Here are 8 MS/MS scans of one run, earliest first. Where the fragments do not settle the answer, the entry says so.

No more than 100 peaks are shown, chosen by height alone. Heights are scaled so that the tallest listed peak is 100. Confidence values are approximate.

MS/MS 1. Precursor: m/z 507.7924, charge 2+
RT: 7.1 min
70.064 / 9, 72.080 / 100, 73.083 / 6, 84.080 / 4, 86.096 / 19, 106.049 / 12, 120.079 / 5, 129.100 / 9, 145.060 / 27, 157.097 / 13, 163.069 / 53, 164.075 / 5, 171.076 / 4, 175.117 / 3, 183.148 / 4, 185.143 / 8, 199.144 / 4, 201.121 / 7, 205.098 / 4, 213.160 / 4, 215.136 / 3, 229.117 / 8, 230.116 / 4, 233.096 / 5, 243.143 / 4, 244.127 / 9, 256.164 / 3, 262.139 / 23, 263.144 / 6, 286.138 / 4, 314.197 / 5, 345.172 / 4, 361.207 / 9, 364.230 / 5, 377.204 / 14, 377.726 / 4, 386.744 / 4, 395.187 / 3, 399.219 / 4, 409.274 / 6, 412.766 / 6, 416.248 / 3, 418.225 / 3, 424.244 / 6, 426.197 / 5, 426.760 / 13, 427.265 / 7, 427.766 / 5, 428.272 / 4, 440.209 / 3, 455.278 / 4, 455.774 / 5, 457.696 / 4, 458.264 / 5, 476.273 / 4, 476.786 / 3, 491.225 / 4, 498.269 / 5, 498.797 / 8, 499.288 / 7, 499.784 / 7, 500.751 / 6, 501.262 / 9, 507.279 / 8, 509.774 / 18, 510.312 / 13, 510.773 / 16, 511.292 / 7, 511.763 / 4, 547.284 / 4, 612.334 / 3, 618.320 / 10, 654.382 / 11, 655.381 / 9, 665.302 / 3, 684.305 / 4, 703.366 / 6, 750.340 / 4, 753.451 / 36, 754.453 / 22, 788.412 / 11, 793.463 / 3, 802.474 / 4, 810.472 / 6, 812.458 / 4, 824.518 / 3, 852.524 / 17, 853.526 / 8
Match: TDKPIVVVGS
Confidence: 0.95
Ion assignments: 70.064 -> imm(P), 72.080 -> imm(V), 73.083 -> imm(V)+i, 84.080 -> imm(K-NH3), 86.096 -> imm(L/I), 106.049 -> y1, 145.060 -> y2-H2O, 157.097 -> internal-VG, 163.069 -> y2, 199.144 -> internal-VV, 213.160 -> internal-IV, 244.127 -> y3-H2O, 256.164 -> internal-VVG, 262.139 -> y3, 263.144 -> y3+i, 345.172 -> b3, 361.207 -> y4, 426.760 -> b8(2+), 427.265 -> b8(2+)+i, 427.766 -> b8(2+)+2i, 428.272 -> b8(2+)+3i, 455.278 -> b9(2+), 498.797 -> precursor-H2O(2+), 499.288 -> precursor-NH3(2+), 654.382 -> b6, 655.381 -> b6+i, 753.451 -> b7, 754.453 -> b7+i, 824.518 -> a8, 852.524 -> b8, 853.526 -> b8+i

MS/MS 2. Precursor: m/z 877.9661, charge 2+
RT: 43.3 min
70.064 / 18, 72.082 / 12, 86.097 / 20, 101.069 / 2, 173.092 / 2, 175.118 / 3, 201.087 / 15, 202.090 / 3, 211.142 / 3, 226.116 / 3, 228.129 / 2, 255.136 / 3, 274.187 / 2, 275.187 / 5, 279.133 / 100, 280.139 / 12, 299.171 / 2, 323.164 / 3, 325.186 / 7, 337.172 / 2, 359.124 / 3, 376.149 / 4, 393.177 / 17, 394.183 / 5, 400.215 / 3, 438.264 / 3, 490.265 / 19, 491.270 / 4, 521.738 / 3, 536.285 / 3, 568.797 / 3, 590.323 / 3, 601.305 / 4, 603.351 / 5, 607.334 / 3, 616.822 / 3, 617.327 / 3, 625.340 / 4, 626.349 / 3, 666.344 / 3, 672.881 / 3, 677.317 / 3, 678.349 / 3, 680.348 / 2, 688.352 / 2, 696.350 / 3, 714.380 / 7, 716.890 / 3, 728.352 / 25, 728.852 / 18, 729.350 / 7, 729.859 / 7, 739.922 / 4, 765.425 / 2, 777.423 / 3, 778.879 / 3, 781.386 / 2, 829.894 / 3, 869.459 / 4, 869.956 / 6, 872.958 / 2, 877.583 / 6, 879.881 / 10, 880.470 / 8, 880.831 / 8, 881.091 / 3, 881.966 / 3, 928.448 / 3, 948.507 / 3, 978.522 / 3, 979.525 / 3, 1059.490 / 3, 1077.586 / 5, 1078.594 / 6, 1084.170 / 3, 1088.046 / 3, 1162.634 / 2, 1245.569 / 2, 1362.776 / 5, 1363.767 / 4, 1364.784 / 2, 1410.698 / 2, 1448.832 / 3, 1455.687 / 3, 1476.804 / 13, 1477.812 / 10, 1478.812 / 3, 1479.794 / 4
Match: ELVEHSIGLVTALNPY
Confidence: 0.45
Ion assignments: 70.064 -> imm(P), 72.082 -> imm(V), 86.097 -> imm(L/I), 173.092 -> internal-TA, 279.133 -> y2, 280.139 -> y2+i, 299.171 -> internal-ALN, 325.186 -> internal-LNP, 376.149 -> y3-NH3, 393.177 -> y3, 394.183 -> y3+i, 400.215 -> internal-TALN, 625.340 -> b12(2+), 672.881 -> b13-H2O(2+), 677.317 -> b6-H2O, 678.349 -> y6, 777.423 -> y7, 869.459 -> precursor-NH3(2+), 869.956 -> precursor-NH3(2+)+i, 978.522 -> b9, 979.525 -> b9+i, 1077.586 -> b10, 1078.594 -> b10+i, 1362.776 -> b13, 1476.804 -> b14, 1477.812 -> b14+i, 1478.812 -> b14+2i

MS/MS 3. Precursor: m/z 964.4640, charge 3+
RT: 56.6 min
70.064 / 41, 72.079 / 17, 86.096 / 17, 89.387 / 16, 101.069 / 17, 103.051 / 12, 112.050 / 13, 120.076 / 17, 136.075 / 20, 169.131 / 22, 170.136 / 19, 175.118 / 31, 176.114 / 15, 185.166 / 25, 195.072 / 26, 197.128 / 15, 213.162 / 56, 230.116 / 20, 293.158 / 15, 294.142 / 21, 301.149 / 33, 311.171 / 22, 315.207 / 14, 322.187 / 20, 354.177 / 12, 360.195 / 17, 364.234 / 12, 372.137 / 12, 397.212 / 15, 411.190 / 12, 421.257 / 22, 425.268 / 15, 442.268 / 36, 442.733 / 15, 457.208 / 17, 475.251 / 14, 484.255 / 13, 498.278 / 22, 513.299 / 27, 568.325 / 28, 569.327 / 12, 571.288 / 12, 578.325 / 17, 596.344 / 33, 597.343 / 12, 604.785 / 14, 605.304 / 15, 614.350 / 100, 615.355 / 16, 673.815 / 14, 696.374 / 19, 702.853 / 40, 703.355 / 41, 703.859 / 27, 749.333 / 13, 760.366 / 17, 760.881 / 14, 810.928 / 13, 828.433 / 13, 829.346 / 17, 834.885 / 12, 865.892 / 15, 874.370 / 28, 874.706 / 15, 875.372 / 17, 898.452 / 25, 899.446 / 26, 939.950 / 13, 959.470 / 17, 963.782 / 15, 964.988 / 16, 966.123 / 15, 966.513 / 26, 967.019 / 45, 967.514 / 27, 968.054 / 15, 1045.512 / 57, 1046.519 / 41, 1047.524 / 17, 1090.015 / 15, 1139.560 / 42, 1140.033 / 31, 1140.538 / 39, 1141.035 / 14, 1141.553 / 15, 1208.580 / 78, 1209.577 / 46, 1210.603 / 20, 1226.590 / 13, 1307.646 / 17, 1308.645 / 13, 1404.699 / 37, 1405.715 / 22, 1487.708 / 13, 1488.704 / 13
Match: LVTQATPQQN[+0.9840]GSFNPVYFSDQFVFR
Confidence: 0.65
Alternatives: LVTQATPQQNGSFN[+0.9840]PVYFSDQFVFR [0.25]
These differ only in where the modification sits.
Ion assignments (top candidate): 70.064 -> imm(P), 72.079 -> imm(V), 86.096 -> imm(L/I), 136.075 -> imm(Y), 175.118 -> y1, 185.166 -> a2, 197.128 -> internal-PV, 213.162 -> b2, 230.116 -> internal-TQ, 301.149 -> internal-TQA, 311.171 -> internal-NPV, 322.187 -> y2, 354.177 -> internal-PQQ, 421.257 -> y3, 442.268 -> b4, 513.299 -> b5, 568.325 -> y4, 569.327 -> y4+i, 596.344 -> b6-H2O, 597.343 -> b6-H2O+i, 604.785 -> y9(2+), 614.350 -> b6, 615.355 -> b6+i, 696.374 -> y5, 702.853 -> y11(2+), 703.355 -> y11(2+)+i, 703.859 -> y11(2+)+2i, 898.452 -> y7, 1045.512 -> y8, 1046.519 -> y8+i, 1047.524 -> y8+2i, 1139.560 -> b11, 1208.580 -> y9, 1209.577 -> y9+i, 1226.590 -> b12, 1307.646 -> y10, 1308.645 -> y10+i, 1404.699 -> y11, 1487.708 -> b14, 1488.704 -> b14+i

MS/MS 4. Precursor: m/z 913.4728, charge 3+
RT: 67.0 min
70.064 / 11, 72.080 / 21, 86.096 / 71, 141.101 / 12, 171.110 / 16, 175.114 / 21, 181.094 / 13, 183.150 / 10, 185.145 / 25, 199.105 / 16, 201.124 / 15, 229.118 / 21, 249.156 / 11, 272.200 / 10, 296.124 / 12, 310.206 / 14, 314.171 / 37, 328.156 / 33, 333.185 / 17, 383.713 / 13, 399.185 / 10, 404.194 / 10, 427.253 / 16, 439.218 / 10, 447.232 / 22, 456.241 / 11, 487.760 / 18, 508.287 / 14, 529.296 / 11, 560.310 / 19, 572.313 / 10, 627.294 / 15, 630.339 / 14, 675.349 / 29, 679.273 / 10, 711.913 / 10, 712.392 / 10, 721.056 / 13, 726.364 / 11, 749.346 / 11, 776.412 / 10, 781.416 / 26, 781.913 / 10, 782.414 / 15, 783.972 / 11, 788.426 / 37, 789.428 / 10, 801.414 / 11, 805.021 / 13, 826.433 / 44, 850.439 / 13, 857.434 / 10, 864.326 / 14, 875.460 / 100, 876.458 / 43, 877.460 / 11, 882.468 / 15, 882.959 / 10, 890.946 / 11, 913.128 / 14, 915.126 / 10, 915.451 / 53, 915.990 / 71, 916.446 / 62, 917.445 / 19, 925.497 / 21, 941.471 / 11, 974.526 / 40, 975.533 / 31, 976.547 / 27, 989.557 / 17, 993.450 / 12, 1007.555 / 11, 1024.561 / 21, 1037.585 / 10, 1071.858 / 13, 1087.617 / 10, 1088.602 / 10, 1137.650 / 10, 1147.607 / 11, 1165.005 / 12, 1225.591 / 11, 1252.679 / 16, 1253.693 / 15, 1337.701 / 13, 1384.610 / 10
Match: VVDLPSGGSIVIDPTEALVSIDINSAR isolated at M+1
Confidence: 0.40
Ion assignments: 70.064 -> imm(P), 72.080 -> imm(V), 86.096 -> imm(L/I), 314.171 -> b3, 333.185 -> y3, 399.185 -> internal-PTEA, 427.253 -> b4, 447.232 -> y4, 487.760 -> y9(2+), 560.310 -> y5, 675.349 -> y6, 788.426 -> y7, 789.428 -> y7+i, 857.434 -> y8-H2O, 875.460 -> y8, 876.458 -> y8+i, 877.460 -> y8+2i, 925.497 -> b10, 974.526 -> y9, 975.533 -> y9+i, 1024.561 -> b11, 1087.617 -> y10, 1137.650 -> b12, 1147.607 -> y23-NH3(2+), 1252.679 -> b13, 1253.693 -> b13+i

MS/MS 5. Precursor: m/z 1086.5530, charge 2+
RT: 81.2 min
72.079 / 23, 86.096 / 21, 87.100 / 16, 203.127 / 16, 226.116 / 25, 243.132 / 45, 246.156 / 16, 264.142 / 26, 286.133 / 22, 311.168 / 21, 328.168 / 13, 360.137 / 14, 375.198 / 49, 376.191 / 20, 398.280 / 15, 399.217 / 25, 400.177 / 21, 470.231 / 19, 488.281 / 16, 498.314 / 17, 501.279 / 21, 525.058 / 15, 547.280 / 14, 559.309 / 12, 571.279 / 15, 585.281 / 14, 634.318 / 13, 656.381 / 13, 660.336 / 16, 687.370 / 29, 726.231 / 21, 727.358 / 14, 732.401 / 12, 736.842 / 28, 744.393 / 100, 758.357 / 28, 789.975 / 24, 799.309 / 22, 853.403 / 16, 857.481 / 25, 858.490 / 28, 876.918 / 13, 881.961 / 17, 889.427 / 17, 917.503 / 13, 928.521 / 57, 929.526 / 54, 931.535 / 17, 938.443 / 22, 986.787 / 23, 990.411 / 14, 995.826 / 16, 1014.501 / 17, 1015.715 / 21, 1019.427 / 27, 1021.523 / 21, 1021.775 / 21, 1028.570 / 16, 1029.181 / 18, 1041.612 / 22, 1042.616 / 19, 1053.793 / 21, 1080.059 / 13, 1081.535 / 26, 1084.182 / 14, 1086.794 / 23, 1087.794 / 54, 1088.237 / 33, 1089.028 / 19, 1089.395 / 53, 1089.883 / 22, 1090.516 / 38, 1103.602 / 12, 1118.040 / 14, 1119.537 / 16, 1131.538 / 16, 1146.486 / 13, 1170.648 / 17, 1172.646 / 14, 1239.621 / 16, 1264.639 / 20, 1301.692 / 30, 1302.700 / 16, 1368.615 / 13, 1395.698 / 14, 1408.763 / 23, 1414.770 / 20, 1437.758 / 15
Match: IN[+0.9840]GITEEIMEIALGQALEAR
Confidence: 0.95
Ion assignments: 86.096 -> imm(L/I), 246.156 -> y2, 360.137 -> internal-TEE, 375.198 -> y3, 399.217 -> b4, 488.281 -> y4, 687.370 -> y6, 744.393 -> y7, 758.357 -> b7, 857.481 -> y8, 928.521 -> y9, 929.526 -> y9+i, 1041.612 -> y10, 1042.616 -> y10+i, 1131.538 -> b10, 1170.648 -> y11, 1301.692 -> y12, 1302.700 -> y12+i, 1414.770 -> y13

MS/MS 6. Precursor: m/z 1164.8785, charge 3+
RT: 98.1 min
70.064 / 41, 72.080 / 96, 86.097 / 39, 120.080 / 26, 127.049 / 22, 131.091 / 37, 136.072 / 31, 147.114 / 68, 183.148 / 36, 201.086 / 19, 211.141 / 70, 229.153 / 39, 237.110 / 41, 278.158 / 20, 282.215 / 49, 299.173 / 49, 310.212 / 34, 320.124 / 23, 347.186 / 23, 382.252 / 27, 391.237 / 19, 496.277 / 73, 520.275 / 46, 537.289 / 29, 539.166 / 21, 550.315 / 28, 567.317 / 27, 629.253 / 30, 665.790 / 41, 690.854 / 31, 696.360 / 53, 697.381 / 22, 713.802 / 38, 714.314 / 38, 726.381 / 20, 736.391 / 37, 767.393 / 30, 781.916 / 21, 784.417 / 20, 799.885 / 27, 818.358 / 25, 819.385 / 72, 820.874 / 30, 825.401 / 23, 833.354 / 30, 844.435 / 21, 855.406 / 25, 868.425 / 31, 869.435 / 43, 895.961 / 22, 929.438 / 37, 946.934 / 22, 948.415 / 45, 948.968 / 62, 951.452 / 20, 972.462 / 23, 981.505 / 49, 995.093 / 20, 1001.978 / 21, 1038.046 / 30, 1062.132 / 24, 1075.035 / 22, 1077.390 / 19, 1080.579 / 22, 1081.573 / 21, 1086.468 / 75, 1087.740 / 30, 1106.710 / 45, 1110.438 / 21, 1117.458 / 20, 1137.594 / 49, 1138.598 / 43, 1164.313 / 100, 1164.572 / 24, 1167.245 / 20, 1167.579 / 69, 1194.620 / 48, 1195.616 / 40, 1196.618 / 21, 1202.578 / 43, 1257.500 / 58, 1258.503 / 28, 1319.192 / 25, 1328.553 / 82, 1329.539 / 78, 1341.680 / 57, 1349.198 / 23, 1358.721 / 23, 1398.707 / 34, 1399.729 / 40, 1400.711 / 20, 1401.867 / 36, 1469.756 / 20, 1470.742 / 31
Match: NPGDEGYVDYFAPIVADAEAGFGGVLNAYELMK
Confidence: 0.85
Alternatives: NPGDDGYIDYFAPIVADAEAGFGGVLNAYELMK [0.05]
The evidence is split between these peptides.
Ion assignments (top candidate): 70.064 -> imm(P), 72.080 -> imm(V), 86.097 -> imm(L/I), 120.080 -> imm(F), 147.114 -> y1, 278.158 -> y2, 299.173 -> internal-LNA, 310.212 -> internal-PIV, 391.237 -> y3, 496.277 -> internal-PIVAD, 520.275 -> y4, 567.317 -> internal-PIVADA, 690.854 -> y13-H2O(2+), 726.381 -> y14-H2O(2+), 799.885 -> y15(2+), 868.425 -> y7, 981.505 -> y8, 1080.579 -> y9, 1081.573 -> y9+i, 1110.438 -> b10, 1137.594 -> y10, 1138.598 -> y10+i, 1194.620 -> y11, 1195.616 -> y11+i, 1196.618 -> y11+2i, 1257.500 -> b11, 1258.503 -> b11+i, 1328.553 -> b12, 1341.680 -> y12, 1398.707 -> y13, 1469.756 -> y14

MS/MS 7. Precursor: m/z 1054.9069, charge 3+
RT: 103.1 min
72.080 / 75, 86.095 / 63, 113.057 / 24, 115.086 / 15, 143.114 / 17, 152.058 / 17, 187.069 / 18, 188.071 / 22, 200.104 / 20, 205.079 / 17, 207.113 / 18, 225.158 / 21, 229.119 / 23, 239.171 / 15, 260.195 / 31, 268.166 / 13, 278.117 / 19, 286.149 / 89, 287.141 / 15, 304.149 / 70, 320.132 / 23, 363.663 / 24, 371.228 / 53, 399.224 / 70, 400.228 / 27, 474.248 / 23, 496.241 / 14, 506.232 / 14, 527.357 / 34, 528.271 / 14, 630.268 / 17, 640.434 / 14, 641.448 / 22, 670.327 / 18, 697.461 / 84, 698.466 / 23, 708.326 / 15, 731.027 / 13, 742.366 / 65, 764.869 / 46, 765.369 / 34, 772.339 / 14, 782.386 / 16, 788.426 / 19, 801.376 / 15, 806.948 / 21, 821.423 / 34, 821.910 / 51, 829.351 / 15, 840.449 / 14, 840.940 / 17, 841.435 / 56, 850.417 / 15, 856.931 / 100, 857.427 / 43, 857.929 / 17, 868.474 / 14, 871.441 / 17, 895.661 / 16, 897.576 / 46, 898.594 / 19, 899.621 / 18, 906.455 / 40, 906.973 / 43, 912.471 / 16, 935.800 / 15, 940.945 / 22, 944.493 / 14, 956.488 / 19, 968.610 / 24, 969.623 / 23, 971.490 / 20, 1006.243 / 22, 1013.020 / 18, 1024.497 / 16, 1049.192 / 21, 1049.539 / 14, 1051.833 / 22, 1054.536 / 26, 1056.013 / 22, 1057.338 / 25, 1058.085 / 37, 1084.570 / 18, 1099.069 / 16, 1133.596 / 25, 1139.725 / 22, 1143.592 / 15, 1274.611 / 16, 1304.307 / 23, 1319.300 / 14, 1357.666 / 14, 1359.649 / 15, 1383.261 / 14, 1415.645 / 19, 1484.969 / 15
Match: DLGIPTPAFADILSQEGLDAAVASIGLPAVLK
Confidence: 0.85
Ion assignments: 72.080 -> imm(V), 86.095 -> imm(L/I), 229.119 -> b2, 260.195 -> y2, 268.166 -> internal-GIP, 371.228 -> a4, 399.224 -> b4, 400.228 -> b4+i, 527.357 -> y5, 640.434 -> y6, 697.461 -> y7, 698.466 -> y7+i, 897.576 -> y9, 912.471 -> b9, 968.610 -> y10

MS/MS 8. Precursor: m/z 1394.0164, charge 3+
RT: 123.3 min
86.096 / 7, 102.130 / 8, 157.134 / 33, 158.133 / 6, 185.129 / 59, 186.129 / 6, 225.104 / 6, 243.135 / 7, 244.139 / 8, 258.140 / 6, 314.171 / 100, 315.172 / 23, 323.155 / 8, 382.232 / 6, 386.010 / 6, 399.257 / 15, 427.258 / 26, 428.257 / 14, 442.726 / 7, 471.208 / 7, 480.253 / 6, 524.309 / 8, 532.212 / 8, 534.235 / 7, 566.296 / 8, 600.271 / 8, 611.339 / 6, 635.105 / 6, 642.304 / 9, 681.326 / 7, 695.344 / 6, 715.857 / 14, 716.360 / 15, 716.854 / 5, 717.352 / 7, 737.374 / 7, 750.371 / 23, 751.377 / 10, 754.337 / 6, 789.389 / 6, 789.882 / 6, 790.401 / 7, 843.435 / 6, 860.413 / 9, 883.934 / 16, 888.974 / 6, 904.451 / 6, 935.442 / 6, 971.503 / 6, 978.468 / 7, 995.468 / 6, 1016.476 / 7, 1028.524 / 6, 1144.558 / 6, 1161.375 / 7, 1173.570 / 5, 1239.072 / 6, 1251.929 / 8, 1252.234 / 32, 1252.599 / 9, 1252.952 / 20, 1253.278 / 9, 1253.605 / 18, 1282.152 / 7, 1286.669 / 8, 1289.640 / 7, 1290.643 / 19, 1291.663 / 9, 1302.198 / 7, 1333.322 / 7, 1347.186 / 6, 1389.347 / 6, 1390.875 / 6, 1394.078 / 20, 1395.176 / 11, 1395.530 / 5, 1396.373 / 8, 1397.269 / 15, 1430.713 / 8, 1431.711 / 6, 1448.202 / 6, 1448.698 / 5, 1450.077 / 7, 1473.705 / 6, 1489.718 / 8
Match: ALELPSGSAAEFIADM[+15.9949]GGLIDNLLSTFPAVFEHPSYQQK
Confidence: 0.45
Alternatives: ALELPSGSAAEFISDM[+15.9949]GGLIDNLLATFPAVFEHPSYQQK [0.40]
The evidence is split between these peptides.
Ion assignments (top candidate): 86.096 -> imm(L/I), 157.134 -> a2, 185.129 -> b2, 243.135 -> internal-LE, 258.140 -> y2-NH3, 314.171 -> b3, 315.172 -> b3+i, 399.257 -> a4, 427.258 -> b4, 524.309 -> b5, 566.296 -> y4, 611.339 -> b6, 715.857 -> y12(2+), 716.360 -> y12(2+)+i, 737.374 -> b8-H2O, 750.371 -> y6, 751.377 -> y6+i, 789.389 -> y13(2+), 1016.476 -> y8, 1173.570 -> b12, 1286.669 -> b13, 1289.640 -> y36(3+), 1430.713 -> y12, 1431.711 -> y12+i

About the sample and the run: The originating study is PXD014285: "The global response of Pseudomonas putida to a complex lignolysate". Sample origin: Pseudomonas putida KT2440. Experimental condition: strain: KT2440; material: cell pellet; time: 10 hours. The protein sample was treated with trypsin for digestion. MS/MS acquired on 6550 iFunnel Q-TOF LC/MS.